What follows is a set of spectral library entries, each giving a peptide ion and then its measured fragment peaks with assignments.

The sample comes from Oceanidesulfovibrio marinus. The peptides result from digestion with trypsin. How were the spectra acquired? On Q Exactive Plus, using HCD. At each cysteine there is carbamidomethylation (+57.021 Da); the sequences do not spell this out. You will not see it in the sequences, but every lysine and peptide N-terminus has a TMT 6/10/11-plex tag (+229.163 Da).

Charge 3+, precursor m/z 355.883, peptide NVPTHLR
110.071	35	immonium H
120.081	4	?
158.092	4	y1-NH3
159.091	4	?
171.112	7	?
175.119	33	y1
186.087	4	?
199.633	7	?
208.146	6	?
213.134	24	y3^2
226.142	10	?
230.170	13	intact tag
239.114	4	internal TH
249.184	6	?
251.150	5	internal HL
257.124	5	?
268.977	7	?
269.977	9	?
271.176	4	y2-NH3
285.009	51	?
286.009	69	?
288.202	34	y2
298.191	6	?
312.184	10	y5^2
316.217	8	a1
344.212	100	b1
349.879	28	precursor-H2O^3
374.080	7	?
376.274	10	?
390.223	4	?
408.234	6	y3-NH3
415.285	29	a2
425.261	45	y3
443.280	96	b2
508.297	6	y4-H2O
526.308	35	y4
536.292	6	?
605.351	8	y5-H2O
623.361	25	y5
641.381	9	b4
Confidence: very strong